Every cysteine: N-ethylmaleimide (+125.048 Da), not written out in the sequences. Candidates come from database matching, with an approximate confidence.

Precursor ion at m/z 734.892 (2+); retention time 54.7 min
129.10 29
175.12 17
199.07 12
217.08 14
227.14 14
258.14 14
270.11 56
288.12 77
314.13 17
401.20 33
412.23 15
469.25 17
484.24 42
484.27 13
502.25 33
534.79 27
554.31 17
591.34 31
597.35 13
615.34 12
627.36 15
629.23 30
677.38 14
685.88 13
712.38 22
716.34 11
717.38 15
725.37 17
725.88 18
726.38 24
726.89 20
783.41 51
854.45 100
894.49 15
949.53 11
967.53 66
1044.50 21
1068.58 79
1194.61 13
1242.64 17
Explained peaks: y3+ = 412.23, y4+ = 469.25, y5+ = 597.35, y6+ = 712.38, y7+ = 783.41, y8+ = 854.45, y9+ = 967.53, y9++ = 484.27, y10+ = 1068.58, y10++ = 534.79, y11++ = 591.34, y13++ = 677.38, b2+ = 217.08, b3+ = 288.12, b4+ = 401.20, b5+ = 502.25, b6+ = 615.34, b12+ = 1194.61, y1-H2O+ = 129.10, y2-NH3+ = 258.14, y9-H2O+ = 949.53, b2-H2O+ = 199.07, b3-H2O+ = 270.11, b5-H2O+ = 484.24, precursor-H2O++ = 725.88, precursor-NH3++ = 726.38
Rank 1: DTALTIAADKGHQK
Estimated confidence: almost certain
Mods: none
Intensity explained: 78%
Bond coverage: 12 of 13
Measured neutral mass: 1467.769 Da
Residues the ladder does not order: Q13-K14

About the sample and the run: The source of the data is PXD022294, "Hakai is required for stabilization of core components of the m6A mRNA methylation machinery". Biological source: Drosophila melanogaster. Recorded for this sample: strain: S2R+; material: cells; genotype: control knockdown (lacZ dsRNA). Protease: trypsin. Mass spectrometer: Q Exactive Plus. Fragmentation method: HCD.